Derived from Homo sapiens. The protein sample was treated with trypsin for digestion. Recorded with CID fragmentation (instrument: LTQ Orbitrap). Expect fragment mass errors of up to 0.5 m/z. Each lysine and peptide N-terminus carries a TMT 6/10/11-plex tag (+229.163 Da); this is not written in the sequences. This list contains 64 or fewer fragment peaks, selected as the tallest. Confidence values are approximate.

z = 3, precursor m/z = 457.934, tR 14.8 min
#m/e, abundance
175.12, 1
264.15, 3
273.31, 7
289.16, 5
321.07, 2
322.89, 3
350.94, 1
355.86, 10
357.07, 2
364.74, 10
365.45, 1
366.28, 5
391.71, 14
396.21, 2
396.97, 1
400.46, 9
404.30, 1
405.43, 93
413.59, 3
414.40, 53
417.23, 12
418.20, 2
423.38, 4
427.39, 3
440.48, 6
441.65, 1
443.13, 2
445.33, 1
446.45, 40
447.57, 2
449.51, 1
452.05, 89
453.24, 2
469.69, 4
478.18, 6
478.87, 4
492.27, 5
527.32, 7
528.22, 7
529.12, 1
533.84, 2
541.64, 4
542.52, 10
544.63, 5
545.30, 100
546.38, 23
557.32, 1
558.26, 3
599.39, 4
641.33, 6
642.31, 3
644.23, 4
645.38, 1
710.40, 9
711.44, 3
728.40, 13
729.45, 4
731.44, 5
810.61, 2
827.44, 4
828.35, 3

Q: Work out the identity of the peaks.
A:
m/z 289.16: y2 +NR
m/z 417.23: y3 +Q
m/z 545.30: y4 +Q
m/z 644.23: y5 +V
m/z 322.89: y5 2+
m/z 731.44: y6 +S
m/z 366.28: y6 2+
m/z 423.38: y7 2+ +N
m/z 641.33: b4
m/z 728.40: b5 +S
m/z 364.74: b5 2+
m/z 542.52: b8 2+ +VQQ
m/z 599.39: b9 2+ +N
m/z 710.40: b5-H2O
m/z 355.86: b5-H2O 2+
m/z 405.43: b6-H2O 2+
m/z 414.40: b6 2+ or b2
m/z 452.05: precursor-H2O 3+
m/z 418.20: y3 isotope
m/z 546.38: y4 isotope
m/z 642.31: b4 isotope
m/z 645.38: y5 isotope
m/z 729.45: b5 isotope

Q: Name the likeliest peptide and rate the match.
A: ALINSVQQNR - very high

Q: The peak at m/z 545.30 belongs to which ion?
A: The peak at m/z 545.30 belongs to y4, i.e. the last 4 residues (QQNR), charge 1+.

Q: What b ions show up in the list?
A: b4, b5, b8 and b9.

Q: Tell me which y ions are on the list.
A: y2, y3, y4, y5, y6 and y7.

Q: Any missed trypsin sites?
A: No missed sites.